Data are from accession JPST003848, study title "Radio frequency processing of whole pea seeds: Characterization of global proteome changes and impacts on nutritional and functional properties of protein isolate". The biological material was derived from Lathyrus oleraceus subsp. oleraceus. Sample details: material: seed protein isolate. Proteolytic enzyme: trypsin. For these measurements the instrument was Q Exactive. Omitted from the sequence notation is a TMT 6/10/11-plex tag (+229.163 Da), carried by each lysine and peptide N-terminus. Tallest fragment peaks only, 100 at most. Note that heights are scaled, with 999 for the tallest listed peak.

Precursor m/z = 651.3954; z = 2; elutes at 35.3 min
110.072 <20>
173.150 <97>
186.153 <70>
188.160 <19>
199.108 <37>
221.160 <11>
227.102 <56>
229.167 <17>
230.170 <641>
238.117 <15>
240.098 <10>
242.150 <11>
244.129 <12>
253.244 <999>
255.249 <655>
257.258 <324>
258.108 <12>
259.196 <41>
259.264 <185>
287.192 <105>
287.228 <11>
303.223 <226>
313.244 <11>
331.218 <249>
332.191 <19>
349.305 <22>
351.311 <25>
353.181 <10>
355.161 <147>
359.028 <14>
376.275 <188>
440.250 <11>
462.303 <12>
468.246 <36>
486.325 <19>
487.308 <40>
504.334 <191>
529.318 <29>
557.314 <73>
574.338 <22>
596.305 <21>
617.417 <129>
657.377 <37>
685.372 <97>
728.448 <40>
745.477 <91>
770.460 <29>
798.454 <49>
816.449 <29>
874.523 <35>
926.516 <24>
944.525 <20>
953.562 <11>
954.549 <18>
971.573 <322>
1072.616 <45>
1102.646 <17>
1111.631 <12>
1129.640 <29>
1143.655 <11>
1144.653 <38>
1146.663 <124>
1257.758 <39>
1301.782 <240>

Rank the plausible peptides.
TPEQLQK, 99%

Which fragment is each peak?
y1 at 376.275, y2 at 504.334, y3 at 617.417, y4 at 745.477, y5 at 874.523, y6 at 971.573, b1 at 331.218, b3 at 557.314, b4 at 685.372, b5 at 798.454, b6 at 926.516, y2-H2O at 486.325, y2-NH3 at 487.308, y4-NH3 at 728.448, y6-H2O at 953.562, y6-NH3 at 954.549, a1 at 303.223, a3 at 529.318, a4 at 657.377, a5 at 770.460, prec at 1301.782, internal-PEQ at 355.161, internal-PEQL at 468.246, internal-PEQLQ at 596.305, whole tag at 230.170

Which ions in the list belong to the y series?
y1, y2, y3, y4, y5 and y6.

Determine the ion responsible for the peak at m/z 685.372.
The peak at m/z 685.372 belongs to b4, i.e. the first 4 residues (TPEQ), charge 1+.